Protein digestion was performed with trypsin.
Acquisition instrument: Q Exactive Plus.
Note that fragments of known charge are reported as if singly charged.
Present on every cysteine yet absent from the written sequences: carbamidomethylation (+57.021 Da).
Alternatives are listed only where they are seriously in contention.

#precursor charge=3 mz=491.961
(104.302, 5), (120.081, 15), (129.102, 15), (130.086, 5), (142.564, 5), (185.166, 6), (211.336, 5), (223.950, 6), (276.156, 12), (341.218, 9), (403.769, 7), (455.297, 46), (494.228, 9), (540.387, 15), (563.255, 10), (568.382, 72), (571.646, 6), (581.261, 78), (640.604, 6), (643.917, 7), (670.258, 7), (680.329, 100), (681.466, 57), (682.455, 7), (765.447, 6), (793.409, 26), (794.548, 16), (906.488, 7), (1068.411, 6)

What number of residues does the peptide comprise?
The peptide has 14 residues.

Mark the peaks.
* 276.156 = y2 +EK
* 494.228 = y4 +SM
* 581.261 = y5 +S
* 680.329 = y6 +V
* 793.409 = y7 +L
* 906.488 = y8 +L
* 455.297 = b5
* 568.382 = b6 +I
* 681.466 = b7 +L
* 794.548 = b8 +L
* 129.102 = y1-H2O
* 130.086 = y1-NH3
* 540.387 = a6
* 341.218 = internal GAVI

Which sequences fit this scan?
KVGAVILLVSSMEK
Est. probability: 99%

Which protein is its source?
Putative glyoxalase/bleomycin resistance protein/dioxygenase (NVIE_003830, A0A060HGV2), residues 33 to 46.

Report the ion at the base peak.
m/z 680.329 is due to y6, that is, the last 6 residues (VSSMEK), charge 1+.

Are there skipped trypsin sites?
Cleavage was missed after K1, for a total of 1.